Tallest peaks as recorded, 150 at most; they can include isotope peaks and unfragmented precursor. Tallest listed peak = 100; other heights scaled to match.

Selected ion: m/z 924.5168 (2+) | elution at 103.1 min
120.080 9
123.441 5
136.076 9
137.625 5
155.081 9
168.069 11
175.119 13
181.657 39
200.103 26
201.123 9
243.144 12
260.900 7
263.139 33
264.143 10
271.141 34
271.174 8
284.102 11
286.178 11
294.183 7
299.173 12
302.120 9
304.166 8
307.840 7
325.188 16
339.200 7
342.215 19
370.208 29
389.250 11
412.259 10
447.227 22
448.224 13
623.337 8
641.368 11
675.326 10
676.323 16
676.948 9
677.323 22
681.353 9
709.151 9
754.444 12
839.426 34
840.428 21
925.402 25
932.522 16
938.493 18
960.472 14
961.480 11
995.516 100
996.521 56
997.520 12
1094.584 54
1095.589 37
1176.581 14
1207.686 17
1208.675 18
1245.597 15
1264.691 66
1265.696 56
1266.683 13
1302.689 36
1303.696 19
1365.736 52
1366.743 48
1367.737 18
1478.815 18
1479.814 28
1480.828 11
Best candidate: AAGAVLTGLVGVSAYETLR
Confidence in the match: 99%
Other candidates: none in contention
Formula: C82H138N22O26; Calculated mass: 1847.0153 Da; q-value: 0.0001; From protein: Uncharacterized protein Rv1993c (Rv1993c, P9WLP5); Protein positions: 10-28; Protein's organism: Mycobacterium tuberculosis; Observed mass: 1847.019 Da; Residues the ladder does not order: A1-G3, G8-L9, S13-A14, Y15-E16, T17-L18
Ion assignments:
136.076	immonium Y
175.119	y1+
200.103	b3+
243.144	a4+
271.141	b4+
271.174	y2-NH3+
299.173	int AGAV
342.215	a5+
370.208	b5+
389.250	y3+
681.353	y5+
754.444	b9+
839.426	y7+
840.428	y7+ isotope
938.493	y8+
995.516	y9+
996.521	y9+ isotope
997.520	y9+ 2nd isotope
1094.584	y10+
1095.589	y10+ isotope
1264.691	y12+
1265.696	y12+ isotope
1365.736	y13+
1366.743	y13+ isotope
1367.737	y13+ 2nd isotope
1478.815	y14+
1479.814	y14+ isotope
1480.828	y14+ 2nd isotope

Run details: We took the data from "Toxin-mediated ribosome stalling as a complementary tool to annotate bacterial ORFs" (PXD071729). Sample origin: Mycobacterium tuberculosis H37Rv. Peptides were generated by digestion with trypsin. Mass spectrometer: Orbitrap Eclipse.